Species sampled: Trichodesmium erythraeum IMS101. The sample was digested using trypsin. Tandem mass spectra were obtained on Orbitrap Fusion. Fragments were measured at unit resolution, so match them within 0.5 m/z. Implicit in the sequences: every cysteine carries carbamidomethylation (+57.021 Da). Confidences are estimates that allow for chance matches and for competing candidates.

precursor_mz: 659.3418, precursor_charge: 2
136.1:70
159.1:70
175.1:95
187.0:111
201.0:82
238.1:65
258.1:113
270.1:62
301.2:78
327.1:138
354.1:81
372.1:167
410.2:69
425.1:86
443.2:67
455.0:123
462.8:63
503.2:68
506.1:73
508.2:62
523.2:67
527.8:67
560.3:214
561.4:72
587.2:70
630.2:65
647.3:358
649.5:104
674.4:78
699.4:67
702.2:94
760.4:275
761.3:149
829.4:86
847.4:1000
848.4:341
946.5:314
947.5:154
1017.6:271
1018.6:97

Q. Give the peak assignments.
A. 175.1 = y1 +R | 503.2 = y4 +TNI | 560.3 = y5 +G | 647.3 = y6 +S | 760.4 = y7 +L | 847.4 = y8 +S | 946.5 = y9 +V | 1017.6 = y10 +A | 301.2 = b4 | 372.1 = b5 +A | 630.2 = y6-NH3 | 829.4 = y8-H2O | 354.1 = b5-H2O | 443.2 = a6 | 561.4 = y5 iso1 | 761.3 = y7 iso1 | 848.4 = y8 iso1 | 947.5 = y9 iso1 | 1018.6 = y10 iso1

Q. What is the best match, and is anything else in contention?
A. GGGEAVSLSGTNIR
Est. probability: 99%